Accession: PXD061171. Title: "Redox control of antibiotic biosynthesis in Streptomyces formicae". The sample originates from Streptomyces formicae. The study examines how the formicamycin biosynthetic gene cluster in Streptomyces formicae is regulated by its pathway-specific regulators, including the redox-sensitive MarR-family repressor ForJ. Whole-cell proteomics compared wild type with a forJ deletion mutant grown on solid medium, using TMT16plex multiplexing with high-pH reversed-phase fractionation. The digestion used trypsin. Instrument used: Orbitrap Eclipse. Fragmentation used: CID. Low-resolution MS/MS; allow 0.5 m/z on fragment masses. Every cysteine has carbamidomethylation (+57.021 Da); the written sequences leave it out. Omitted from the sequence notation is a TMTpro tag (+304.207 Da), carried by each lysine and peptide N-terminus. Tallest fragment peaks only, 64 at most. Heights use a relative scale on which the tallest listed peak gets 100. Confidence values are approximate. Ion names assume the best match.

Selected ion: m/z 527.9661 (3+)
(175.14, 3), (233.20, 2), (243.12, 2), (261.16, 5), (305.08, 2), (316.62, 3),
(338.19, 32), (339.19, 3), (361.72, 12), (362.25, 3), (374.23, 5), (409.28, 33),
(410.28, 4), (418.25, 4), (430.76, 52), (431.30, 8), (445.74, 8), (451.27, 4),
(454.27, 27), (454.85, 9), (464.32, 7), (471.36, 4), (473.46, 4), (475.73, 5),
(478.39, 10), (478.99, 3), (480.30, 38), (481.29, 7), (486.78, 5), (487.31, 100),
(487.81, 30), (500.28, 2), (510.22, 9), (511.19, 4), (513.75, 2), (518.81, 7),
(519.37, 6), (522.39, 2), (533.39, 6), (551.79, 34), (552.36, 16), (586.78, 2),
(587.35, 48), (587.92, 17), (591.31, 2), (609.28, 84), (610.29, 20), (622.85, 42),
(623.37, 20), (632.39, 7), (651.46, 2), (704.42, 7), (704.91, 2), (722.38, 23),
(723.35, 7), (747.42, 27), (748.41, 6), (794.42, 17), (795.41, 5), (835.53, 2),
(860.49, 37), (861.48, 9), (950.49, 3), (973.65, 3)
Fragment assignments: y1 = 175.14; y2 = 338.19; y3 = 409.28; y4 = 480.30; y5 = 609.28; y6 = 722.38; y6++ = 361.72; y7 = 835.53; y7++ = 418.25; y8 = 950.49; y8++ = 475.73; b2 = 533.39; b3 = 632.39; b4 = 747.42; b5 = 860.49; b5++ = 430.76; b6 = 973.65; b6++ = 487.31; b7++ = 551.79; b8++ = 587.35; b9++ = 622.85; y5-H2O = 591.31; b6-H2O++ = 478.39; y3 isotope = 410.28; y4 isotope = 481.29; y5 isotope = 610.29; y6 isotope = 723.35; b4 isotope = 748.41; b5 isotope = 861.48
Top candidate: EVVDLIEAAYR
Estimated probability: 0.99
PTMs: only the fixed ones
Molecular formula: C65[13C]7H117N15[15N]2O22
Calculated mass: 1580.8735 Da
Matched intensity: 72%
Bonds covered: 9 of 10
Protein match: Ornithine cyclodeaminase (KY5_3448c, A0A291QAB3)
Protein positions: 28-38
Taxon: Streptomyces formicae
Precursor neutral mass: 1580.876 Da
Stretches of unproven order: E1-V2